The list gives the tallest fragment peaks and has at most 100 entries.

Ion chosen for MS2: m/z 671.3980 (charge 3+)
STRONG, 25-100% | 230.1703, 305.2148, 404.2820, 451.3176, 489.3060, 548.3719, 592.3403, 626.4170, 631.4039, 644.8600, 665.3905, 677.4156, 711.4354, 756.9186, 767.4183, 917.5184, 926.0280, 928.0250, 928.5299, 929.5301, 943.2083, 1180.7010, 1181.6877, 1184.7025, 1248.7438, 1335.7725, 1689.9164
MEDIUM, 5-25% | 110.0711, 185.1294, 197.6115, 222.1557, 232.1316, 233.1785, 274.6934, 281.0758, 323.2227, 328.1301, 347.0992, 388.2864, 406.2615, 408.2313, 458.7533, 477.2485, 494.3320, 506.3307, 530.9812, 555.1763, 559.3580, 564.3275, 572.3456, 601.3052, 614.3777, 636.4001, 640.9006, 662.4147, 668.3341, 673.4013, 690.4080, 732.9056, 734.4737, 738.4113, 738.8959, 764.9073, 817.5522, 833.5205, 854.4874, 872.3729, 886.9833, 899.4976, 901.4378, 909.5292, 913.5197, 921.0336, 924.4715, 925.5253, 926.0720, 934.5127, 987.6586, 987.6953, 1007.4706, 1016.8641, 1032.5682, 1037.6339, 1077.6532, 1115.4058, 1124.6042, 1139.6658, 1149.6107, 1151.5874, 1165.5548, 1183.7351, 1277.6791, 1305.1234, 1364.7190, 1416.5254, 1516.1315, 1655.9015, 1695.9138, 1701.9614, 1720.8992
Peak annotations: 451.3176 y(1) +K[TMTpro], 548.3719 y(2) +P, 274.6934 y(2)++, 817.5522 y(4) +LR, 987.6586 y(6) +VA, 494.3320 y(6)++, 1248.7438 y(8) +C[Carbamidomethyl]T, 1335.7725 y(9) +S, 406.2615 b(1) +[TMTpro]-T, 564.3275 b(3) +GT, 677.4156 b(4) +L, 924.4715 b(6) +SC[Carbamidomethyl], 1124.6042 b(8) +TV, 732.9056 b(11)++ +ALR, 665.3905 prec-H2O+++, 305.2148 whole tag
Sequence: [TMTpro]-TGTLSC[Carbamidomethyl]TVALRPK[TMTpro] (prob. 99%)
PTMs: a TMTpro tag on the N-terminus, carbamidomethylation on C6 and a TMTpro tag on K13; Chemical formula: C75[13C]14H156N20[15N]4O25S; Bonds covered: 10 of 12; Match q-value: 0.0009

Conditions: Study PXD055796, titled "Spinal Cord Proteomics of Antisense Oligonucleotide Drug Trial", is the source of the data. The sample originates from Homo sapiens. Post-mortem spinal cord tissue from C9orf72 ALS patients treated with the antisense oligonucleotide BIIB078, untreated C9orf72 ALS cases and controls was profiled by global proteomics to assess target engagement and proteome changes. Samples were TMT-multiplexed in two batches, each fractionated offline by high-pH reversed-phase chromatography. Recorded for this sample: run type: fraction series; material: spinal cord tissue; extract: high-pH reversed-phase peptide fraction; fraction: 25. Digested with trypsin. For these measurements the instrument was Orbitrap Astral and fragmentation was done by HCD.